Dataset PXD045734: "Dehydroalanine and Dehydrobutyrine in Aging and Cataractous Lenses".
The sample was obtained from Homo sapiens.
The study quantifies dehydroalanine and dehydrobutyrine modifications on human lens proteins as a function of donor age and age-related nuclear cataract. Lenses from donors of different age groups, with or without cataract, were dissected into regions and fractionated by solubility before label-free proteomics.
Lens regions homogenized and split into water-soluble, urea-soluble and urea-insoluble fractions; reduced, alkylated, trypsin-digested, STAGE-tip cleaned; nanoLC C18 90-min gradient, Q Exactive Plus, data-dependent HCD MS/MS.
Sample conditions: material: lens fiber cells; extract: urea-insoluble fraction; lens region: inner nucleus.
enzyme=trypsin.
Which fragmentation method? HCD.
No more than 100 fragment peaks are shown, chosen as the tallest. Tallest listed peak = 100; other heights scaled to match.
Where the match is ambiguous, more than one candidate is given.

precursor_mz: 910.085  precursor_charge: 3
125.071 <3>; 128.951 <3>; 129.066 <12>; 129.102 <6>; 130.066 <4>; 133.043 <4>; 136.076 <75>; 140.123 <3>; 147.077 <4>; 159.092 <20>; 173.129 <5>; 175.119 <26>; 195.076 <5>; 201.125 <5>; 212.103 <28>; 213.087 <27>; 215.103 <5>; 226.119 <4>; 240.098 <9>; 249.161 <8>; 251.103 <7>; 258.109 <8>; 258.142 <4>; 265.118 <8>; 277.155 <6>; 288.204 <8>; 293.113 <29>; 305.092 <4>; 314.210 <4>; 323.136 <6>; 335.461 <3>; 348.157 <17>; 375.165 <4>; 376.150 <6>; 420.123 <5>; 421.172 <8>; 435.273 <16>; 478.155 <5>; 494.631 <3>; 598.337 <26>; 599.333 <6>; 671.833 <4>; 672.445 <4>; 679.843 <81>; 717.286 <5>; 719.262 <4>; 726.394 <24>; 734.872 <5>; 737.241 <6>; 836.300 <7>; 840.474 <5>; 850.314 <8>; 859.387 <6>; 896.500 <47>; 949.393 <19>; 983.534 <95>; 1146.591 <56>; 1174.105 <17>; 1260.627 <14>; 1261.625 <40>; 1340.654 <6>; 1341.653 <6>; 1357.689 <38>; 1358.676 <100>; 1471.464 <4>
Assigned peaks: y1 +R (175.12); y2 +L (288.20); y3 +F (435.27); y4 +Y (598.34); y5 +Q (726.39); y7 +GL (896.50); y8 +S (983.53); y9 +Y (1146.59); y10 +N[+0.9840] (1261.63); y11 +P (1358.68); y11^2 (679.84); b2 +VD (215.10); b7 (836.30); b8 +L (949.39); y11-H2O (1340.65); y11-NH3 (1341.65); y12-H2O^2 (734.87); int PN[+0.9840] (213.09); int QP (226.12); int EQ-H2O (240.10); int LY-CO (249.16); int YS (251.10); int EQ (258.11); int YE-CO (265.12); int LY (277.16); int YE (293.11); int SGC[+57.0215] (305.09); int PN[+0.9840]Y (376.15); int YEQ (421.17); int C[+57.0215]WM (478.16); imm. C(cam) (133.04); imm. Y (136.08); imm. W (159.09)
Proposed sequence: VDSGC[+57.0215]WMLYEQPN[+0.9840]YSGLQYFLR at M+1
Probability correct: 90%
Theoretical neutral mass: 2726.2145 Da | Share of listed intensity explained: 76% | Backbone bonds with an ion: 13 of 21 | Protein: Gamma-crystallin D (CRYGD, P07320) | Taxon: Homo sapiens | Measured neutral mass: 2727.233 Da (M+1 peak)